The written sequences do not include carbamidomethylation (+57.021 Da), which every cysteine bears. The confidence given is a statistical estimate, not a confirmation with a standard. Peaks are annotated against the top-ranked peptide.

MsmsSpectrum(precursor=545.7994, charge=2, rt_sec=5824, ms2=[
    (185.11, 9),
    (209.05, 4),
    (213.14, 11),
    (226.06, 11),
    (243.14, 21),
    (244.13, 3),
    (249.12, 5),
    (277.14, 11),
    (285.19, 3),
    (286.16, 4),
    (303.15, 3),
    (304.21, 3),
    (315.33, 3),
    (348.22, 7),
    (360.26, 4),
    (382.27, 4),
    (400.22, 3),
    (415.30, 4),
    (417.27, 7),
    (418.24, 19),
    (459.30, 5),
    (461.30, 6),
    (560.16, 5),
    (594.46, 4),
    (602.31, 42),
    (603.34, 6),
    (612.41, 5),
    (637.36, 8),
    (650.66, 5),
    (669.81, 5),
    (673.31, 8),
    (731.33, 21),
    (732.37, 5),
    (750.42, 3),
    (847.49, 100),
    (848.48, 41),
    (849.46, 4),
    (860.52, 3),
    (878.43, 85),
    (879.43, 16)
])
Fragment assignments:
418.24 y3 +NER
602.31 y5 +AL
731.33 y6 +E
878.43 y7 +F
213.14 b2 +LV
360.26 b3 +F
560.16 b5 +EA
673.31 b6 +L
286.16 y2-H2O
400.22 y3-H2O
185.11 a2
461.30 a4
603.34 y5 isotope
732.37 y6 isotope
879.43 y7 isotope
Suggested sequence: LVFEALNER
Reliability: high, 99%
Calculated mass: 1089.5819 Da; Share of listed intensity explained: 47%; Order not fixed by the main ion series: L1-V2, N7-R9

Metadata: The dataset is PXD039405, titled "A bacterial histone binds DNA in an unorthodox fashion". Recorded for this sample: organism: Bdellovibrio bacteriovorus; material: cells; extract: sucrose gradient top fraction (soluble cytosolic proteins); method: LTQ Orbitrap Velos, CID, 120 min stepped gradient. Peptides were generated by digestion with trypsin. Method used for fragmentation: CID. Fragment tolerance: 0.5 m/z.